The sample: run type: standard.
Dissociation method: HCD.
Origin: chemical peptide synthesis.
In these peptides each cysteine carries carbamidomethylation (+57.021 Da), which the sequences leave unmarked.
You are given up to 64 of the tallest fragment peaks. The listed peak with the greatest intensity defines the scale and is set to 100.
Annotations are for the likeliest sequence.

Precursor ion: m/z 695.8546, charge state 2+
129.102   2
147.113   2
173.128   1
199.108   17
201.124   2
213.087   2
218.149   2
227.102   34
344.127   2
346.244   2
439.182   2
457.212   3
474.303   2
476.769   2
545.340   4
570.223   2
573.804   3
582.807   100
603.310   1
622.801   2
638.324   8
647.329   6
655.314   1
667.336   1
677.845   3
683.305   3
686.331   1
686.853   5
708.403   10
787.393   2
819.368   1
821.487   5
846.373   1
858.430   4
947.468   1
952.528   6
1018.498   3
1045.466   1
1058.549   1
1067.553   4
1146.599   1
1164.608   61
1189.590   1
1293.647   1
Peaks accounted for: 147.11 -> y(1) +K, 218.15 -> y(2) +A, 346.24 -> y(3) +K, 474.30 -> y(4) +Q, 545.34 -> y(5) +A, 708.40 -> y(6) +Y, 821.49 -> y(7) +L, 952.53 -> y(8) +M, 476.77 -> y(8)++, 1067.55 -> y(9) +D, 1164.61 -> y(10) +P, 582.81 -> y(10)++, 1293.65 -> y(11) +E, 647.33 -> y(11)++, 227.10 -> b(2) +PE, 439.18 -> b(4) +PD, 570.22 -> b(5) +M, 683.31 -> b(6) +L, 846.37 -> b(7) +Y, 1045.47 -> b(9) +AQ, 622.80 -> b(11)++ +KA, 129.10 -> y(1)-H2O, 201.12 -> y(2)-NH3, 1146.60 -> y(10)-H2O, 573.80 -> y(10)-H2O++, 638.32 -> y(11)-H2O++, 199.11 -> a(2), 655.31 -> a(6), 686.85 -> precursor-H2O++, 213.09 -> int(PD), 344.13 -> int(PDM), 457.21 -> int(PDML)
Putative IDs: {"PEPDMLYAQKAK": "99%"}
Elemental formula: C62H99N15O19S | Intensity explained: 94% | Backbone bonds with an ion: 11 of 11 | Observed mass: 1389.695 Da